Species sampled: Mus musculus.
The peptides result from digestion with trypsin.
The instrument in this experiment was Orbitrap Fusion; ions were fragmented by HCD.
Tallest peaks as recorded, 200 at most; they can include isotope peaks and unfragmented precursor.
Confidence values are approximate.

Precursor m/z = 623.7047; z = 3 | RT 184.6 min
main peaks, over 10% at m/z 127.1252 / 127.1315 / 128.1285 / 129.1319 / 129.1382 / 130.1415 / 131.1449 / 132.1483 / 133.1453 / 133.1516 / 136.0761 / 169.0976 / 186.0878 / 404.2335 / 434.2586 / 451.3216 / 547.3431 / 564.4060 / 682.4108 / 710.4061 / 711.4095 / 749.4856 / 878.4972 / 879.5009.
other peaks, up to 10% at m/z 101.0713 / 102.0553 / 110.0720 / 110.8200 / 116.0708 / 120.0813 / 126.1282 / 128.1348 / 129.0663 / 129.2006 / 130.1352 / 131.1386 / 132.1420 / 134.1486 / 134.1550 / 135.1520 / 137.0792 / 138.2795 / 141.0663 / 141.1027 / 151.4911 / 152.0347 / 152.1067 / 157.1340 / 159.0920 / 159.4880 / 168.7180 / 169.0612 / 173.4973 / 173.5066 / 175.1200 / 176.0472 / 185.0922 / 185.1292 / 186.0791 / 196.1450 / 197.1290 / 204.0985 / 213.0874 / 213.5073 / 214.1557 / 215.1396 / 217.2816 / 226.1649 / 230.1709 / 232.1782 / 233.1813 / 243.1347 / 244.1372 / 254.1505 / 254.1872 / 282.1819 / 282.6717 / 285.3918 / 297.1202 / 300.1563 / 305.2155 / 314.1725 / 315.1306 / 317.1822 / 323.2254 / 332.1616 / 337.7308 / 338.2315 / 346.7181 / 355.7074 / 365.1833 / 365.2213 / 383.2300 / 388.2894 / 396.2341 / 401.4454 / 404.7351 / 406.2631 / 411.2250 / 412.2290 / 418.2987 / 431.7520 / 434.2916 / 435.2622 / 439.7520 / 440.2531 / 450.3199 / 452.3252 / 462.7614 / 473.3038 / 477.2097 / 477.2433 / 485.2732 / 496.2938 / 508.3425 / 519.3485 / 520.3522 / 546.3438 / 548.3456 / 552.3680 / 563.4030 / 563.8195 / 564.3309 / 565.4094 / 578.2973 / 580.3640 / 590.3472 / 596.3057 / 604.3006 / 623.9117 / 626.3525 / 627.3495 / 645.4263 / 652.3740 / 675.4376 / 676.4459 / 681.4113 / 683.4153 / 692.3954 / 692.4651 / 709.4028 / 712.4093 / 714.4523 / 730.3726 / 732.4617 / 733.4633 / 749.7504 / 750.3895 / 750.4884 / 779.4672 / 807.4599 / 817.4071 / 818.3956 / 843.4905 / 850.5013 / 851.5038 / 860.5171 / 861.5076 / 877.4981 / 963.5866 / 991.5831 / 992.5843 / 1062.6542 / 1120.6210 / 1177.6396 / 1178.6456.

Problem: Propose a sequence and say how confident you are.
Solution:
1. (+304.21)-ELYPALEGQLK(+304.21) (confidence 0.99)

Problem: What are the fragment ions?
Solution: {"451.3216": "y_1 +K(+304.21)", "226.1649": "y_1(2+)", "564.4060": "y_2 +L", "692.4651": "y_3 +Q", "749.4856": "y_4 +G", "1062.6542": "y_7 +ALE", "434.2586": "b_1 +(+304.21)-E", "547.3431": "b_2 +L", "710.4061": "b_3 +Y", "807.4599": "b_4 +P", "878.4972": "b_5 +A", "991.5831": "b_6 +L", "1120.6210": "b_7 +E", "1177.6396": "b_8 +G", "434.2916": "y_1-NH3", "675.4376": "y_3-NH3", "732.4617": "y_4-NH3", "860.5171": "y_5-H2O", "861.5076": "y_5-NH3", "692.3954": "b_3-H2O", "406.2631": "a_1", "519.3485": "a_2", "682.4108": "a_3", "779.4672": "a_4", "850.5013": "a_5", "963.5866": "a_6", "141.1027": "int(PA-CO)", "157.1340": "int(AL-CO)", "169.0976": "int(PA)", "185.1292": "int(AL)", "186.0878": "int(GQ)", "215.1396": "int(LE-CO)", "243.1347": "int(LE)", "282.1819": "int(PAL)", "297.1202": "int(EGQ-H2O)", "300.1563": "int(LEG)", "314.1725": "int(ALE)", "315.1306": "int(EGQ)", "332.1616": "int(YPA)", "411.2250": "int(PALE)", "596.3057": "int(PALEGQ)", "101.0713": "immonium Q", "102.0553": "immonium E", "136.0761": "immonium Y", "305.2155": "intact tag", "126.1282": "tag reporter", "127.1252": "tag reporter", "127.1315": "tag reporter", "128.1285": "tag reporter", "128.1348": "tag reporter", "129.1319": "tag reporter", "129.1382": "tag reporter", "130.1352": "tag reporter", "130.1415": "tag reporter", "131.1386": "tag reporter", "131.1449": "tag reporter", "132.1420": "tag reporter", "132.1483": "tag reporter", "133.1453": "tag reporter", "133.1516": "tag reporter", "134.1486": "tag reporter", "134.1550": "tag reporter", "135.1520": "tag reporter", "137.0792": "immonium Y 13C", "244.1372": "int(LE) 13C", "412.2290": "int(PALE) 13C", "435.2622": "b_1 13C", "452.3252": "y_1 13C", "520.3522": "a_2 13C", "548.3456": "b_2 13C", "565.4094": "y_2 13C", "676.4459": "y_3-NH3 13C", "683.4153": "a_3 13C", "711.4095": "b_3 13C", "712.4093": "b_3 13C2", "733.4633": "y_4-NH3 13C", "750.4884": "y_4 13C", "851.5038": "a_5 13C", "879.5009": "b_5 13C", "992.5843": "b_6 13C", "1178.6456": "b_8 13C"}

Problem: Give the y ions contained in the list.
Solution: y1, y2, y3, y4 and y7.

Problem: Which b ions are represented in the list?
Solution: b1, b2, b3, b4, b5, b6, b7 and b8.

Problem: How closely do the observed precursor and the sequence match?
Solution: Compared with the calculated m/z (623.7041), the error amounts to +1.0 ppm.